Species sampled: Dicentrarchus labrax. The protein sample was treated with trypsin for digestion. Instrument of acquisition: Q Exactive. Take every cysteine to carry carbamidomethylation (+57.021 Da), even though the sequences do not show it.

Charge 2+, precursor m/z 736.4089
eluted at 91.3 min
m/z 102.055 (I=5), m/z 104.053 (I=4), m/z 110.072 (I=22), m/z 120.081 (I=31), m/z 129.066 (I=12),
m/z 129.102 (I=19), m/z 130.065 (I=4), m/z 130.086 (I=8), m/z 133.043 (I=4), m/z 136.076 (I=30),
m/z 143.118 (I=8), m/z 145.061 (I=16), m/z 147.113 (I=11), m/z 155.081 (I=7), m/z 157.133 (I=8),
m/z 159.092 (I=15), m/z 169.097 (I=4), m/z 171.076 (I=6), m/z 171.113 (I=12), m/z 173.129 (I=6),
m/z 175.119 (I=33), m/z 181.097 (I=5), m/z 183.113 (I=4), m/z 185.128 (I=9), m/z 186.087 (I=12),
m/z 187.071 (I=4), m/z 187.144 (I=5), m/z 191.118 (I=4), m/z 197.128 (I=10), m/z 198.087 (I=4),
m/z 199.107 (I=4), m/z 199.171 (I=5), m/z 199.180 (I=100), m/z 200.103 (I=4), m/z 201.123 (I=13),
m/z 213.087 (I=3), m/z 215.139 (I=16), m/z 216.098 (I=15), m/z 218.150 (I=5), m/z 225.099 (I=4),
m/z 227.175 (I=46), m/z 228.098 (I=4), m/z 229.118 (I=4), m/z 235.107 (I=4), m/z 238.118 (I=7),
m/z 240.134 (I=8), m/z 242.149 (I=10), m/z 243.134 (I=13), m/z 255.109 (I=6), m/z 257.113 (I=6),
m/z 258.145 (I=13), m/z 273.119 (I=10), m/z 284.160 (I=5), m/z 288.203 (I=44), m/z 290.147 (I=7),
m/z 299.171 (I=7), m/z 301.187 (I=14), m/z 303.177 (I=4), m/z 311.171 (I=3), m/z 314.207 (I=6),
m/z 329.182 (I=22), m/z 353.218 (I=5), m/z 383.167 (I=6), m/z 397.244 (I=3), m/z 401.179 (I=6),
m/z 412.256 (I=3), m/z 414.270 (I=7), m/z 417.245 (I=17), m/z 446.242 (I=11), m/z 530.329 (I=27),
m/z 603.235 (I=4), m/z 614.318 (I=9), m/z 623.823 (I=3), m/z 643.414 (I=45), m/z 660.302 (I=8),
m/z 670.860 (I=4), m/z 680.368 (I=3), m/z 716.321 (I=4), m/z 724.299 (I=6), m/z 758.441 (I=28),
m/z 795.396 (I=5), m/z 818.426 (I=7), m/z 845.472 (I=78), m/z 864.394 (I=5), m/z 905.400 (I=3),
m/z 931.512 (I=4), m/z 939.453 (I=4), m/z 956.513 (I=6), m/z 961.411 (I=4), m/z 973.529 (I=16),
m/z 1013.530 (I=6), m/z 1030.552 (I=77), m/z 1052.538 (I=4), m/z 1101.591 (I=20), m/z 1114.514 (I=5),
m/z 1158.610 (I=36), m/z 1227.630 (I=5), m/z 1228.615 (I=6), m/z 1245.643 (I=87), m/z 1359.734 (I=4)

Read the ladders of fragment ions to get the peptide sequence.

Charge 2+ and m/z 736.4089 put the neutral mass of the precursor at 1470.803 Da.

y series, read from the C-terminus, beginning at water plus a proton (19.018):
y1 175.119: +156.101 = R
y2 288.203: +113.084 = L/I
y3 417.245: +129.042 = E
y4 530.329: +113.084 = L/I
y5 643.414: +113.085 = L/I
y6 758.441: +115.027 = D
y7 845.472: +87.031 = S
y8 973.529: +128.057 = Q
y9 1030.552: +57.023 = G
y10 1101.591: +71.039 = A
y11 1158.610: +57.019 = G
y12 1245.643: +87.033 = S
Step from the final y ion to the whole peptide (MH+): 226.17 = possibly L/I + L/I

b ladder as read from the N-terminus, with a proton (1.007) as the base:
b2 227.175: +226.168 = possibly L/I + L/I
b3 314.207: +87.032 = S

These steps get as far as <gap 226.168>SGAGQSDLLELR, leaving the gaps open. L = Leu or Ile.

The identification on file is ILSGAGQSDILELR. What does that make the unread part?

The gap of 226.168 is IL, calculated 226.168.
The whole peptide comes to 1470.804 Da, against 1470.803 measured.

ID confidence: 0.99
Labelled peaks: 102.055 E immonium | 129.066 internal GA | 145.061 internal SG | 173.129 internal LS-CO | 175.119 y1 | 183.113 internal LS-H2O | 186.087 internal GQ | 198.087 internal QS-H2O | 199.180 a2 | 201.123 internal LS | 215.139 internal LE-CO | 216.098 internal QS | 227.175 b2 | 229.118 internal DI | 240.134 internal LSG-H2O | 243.134 internal LE | 255.109 internal GQS-H2O | 258.145 internal LSG | 273.119 internal GQS | 288.203 y2 | 314.207 b3 | 329.182 internal LSGA | 353.218 b4-H2O | 417.245 y3 | 530.329 y4 | 614.318 y12-H2O²⁺ | 643.414 y5 | 670.860 y13-H2O²⁺ | 758.441 y6 | 845.472 y7 | 956.513 y8-NH3 | 973.529 y8 | 1013.530 y9-NH3 | 1030.552 y9 | 1101.591 y10 | 1158.610 y11 | 1227.630 y12-H2O | 1228.615 y12-NH3 | 1245.643 y12